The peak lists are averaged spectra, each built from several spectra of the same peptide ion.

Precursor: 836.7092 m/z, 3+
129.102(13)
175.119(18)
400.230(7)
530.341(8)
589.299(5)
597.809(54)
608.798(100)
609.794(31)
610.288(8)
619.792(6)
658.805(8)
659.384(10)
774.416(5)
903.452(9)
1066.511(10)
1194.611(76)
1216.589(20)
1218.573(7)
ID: M(ox)QDM(ox)VEDYRNKYEDEINKR (prob. 90%)
Mods: oxidation on M1 and oxidation on M4; Molecular formula: C103H162N30O39S2; Theoretical neutral mass: 2507.1057 Da; Matched intensity: 51%; From protein: Keratin, type II cytoskeletal 1 (KRT1, P04264); Taxon: Homo sapiens; Stretches of unproven order: M1-N10, I16-K18
Peak identities: y9 = 1194.611 | y9 2+ = 597.809 | y1 = 175.119 | y8 = 1066.511 | y5 = 659.384 | y7 = 903.452 | y4 = 530.341 | y3-NH3 = 400.230 | y9-NH3 2+ = 589.299 | y6 = 774.416

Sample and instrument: Sample origin: Homo sapiens. Fragmentation was done with HCD.